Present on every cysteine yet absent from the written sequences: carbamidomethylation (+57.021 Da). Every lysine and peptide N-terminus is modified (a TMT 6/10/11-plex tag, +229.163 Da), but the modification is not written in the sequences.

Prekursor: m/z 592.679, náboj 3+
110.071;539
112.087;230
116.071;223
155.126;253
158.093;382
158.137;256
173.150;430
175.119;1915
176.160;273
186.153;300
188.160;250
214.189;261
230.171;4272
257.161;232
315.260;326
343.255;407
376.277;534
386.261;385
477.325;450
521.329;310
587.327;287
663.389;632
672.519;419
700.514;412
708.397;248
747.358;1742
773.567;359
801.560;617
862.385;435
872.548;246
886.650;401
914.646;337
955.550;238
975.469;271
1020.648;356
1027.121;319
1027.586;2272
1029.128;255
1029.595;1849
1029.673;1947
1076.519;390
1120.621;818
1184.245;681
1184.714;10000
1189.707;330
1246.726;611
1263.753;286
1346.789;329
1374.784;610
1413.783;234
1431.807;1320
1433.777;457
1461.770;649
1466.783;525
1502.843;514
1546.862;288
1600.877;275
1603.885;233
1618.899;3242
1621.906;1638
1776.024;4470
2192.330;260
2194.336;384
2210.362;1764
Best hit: LKTLDCGQGAVR - high
Calculated mass: 1775.0129 Da
Share of listed intensity explained: 43%
Backbone bonds with an ion: 11 of 11
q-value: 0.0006
Protein: WD repeat domain-containing protein 83 (WDR83, Q9BRX9)
Organism: Homo sapiens
Order taken from the database: none
What each peak is: 112.09 = imm(R-17); 158.09 = y1-17; 175.12 = y1; 230.17 = cleaved tag; 257.16 = y2-17; 315.26 = a1; 343.26 = b1; 587.33 = y6; 672.52 = a2; 700.51 = b2; 747.36 = y7; 773.57 = a3; 801.56 = b3; 862.39 = y8; 886.65 = a4; 914.65 = b4; 975.47 = y9; 1029.67 = b5; 1076.52 = y10; 1189.71 = b6; 1246.73 = b7; 1346.79 = a8; 1374.78 = b8; 1413.78 = b9-18; 1431.81 = b9; 1433.78 = y11; 1502.84 = b10; 1776.02 = p

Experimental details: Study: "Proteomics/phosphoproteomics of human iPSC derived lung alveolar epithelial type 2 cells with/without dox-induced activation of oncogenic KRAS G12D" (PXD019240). Sample species: Homo sapiens. The sample: strain: iPSC line with NKX2-1 GFP and SFTPC tdTomato reporters; material: iPSC-derived alveolar epithelial type 2 cells; genotype: doxycycline-inducible KRAS G12D in AAVS1; extract: whole proteome; tmt mix: doxycycline vs vehicle. Proteolysis was carried out with trypsin. These spectra were measured on Q Exactive HF-X. The software merged each recognised isotope cluster into one peak at charge 1.